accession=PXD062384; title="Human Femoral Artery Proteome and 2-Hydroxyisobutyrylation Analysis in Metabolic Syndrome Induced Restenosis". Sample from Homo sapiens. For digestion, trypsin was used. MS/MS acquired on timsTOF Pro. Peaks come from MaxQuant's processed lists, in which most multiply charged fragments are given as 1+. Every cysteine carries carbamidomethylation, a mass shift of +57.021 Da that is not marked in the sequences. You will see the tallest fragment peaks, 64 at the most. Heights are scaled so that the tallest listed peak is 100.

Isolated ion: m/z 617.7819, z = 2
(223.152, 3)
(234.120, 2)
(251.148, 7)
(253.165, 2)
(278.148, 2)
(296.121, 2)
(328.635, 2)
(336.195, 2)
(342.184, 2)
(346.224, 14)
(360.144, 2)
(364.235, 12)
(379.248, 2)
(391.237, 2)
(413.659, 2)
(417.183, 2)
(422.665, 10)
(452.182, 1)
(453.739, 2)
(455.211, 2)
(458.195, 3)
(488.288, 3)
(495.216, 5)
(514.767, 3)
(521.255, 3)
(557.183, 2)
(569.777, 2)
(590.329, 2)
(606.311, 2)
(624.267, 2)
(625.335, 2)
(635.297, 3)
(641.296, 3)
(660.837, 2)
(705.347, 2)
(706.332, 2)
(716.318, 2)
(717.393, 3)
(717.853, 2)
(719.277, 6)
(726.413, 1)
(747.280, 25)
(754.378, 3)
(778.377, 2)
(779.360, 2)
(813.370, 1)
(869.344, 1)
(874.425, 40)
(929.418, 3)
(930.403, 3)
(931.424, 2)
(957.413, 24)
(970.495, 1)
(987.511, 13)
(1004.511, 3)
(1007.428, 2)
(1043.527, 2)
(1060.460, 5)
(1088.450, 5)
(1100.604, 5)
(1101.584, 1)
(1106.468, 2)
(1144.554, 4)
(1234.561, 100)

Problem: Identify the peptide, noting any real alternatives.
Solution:
- ARDDCEPLMK | secure, 99%

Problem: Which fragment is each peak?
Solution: y2 (278.148); y3 (391.237); y4 (488.288); y8 (1007.428); b4 (458.195); b6 (747.280); b7 2+ (422.665); b8 (957.413); b9 (1088.450); y8-H2O 2+ (495.216); b7-H2O 2+ (413.659); a6 (719.277); a8 (929.418); a9 (1060.460); precursor (1234.561); int(PLM) (342.184)